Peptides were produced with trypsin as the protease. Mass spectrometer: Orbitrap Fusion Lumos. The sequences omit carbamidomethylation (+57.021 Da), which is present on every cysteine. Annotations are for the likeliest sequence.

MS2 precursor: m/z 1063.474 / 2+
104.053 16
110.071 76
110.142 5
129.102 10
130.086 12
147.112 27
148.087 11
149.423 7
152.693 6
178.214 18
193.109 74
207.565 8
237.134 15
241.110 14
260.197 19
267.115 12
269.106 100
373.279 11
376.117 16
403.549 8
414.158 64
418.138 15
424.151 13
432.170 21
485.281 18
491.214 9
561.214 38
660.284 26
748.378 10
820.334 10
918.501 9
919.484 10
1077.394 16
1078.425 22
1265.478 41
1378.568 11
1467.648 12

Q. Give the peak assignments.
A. y1 +K = 147.112 | y2 +L = 260.197 | y3 +L = 373.279 | y6 +MED = 748.378 | y8 +GL = 918.501 | b2 +HM = 269.106 | b3 +Y = 432.170 | b4 +E = 561.214 | b5 +V = 660.284 | b8 +CQE = 1077.394 | b10 +MG = 1265.478 | b11 +L = 1378.568 | y1-H2O = 129.102 | y1-NH3 = 130.086 | b3-H2O = 414.158 | a2 = 241.110 | internal MED = 376.117 | internal CQE = 418.138 | internal MYE = 424.151 | Imm-M = 104.053 | Imm-H = 110.071

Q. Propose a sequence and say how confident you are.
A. HMYEVCQEMGLMEDLLK (99%)

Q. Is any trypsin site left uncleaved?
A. None present.

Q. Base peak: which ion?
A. The peak at m/z 269.106 is the ion b2, which here means the first 2 residues (HM), charge 1+.

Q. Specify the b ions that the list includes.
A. b2, b3, b4, b5, b8, b10 and b11.

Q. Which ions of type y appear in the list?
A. y1, y2, y3, y6 and y8.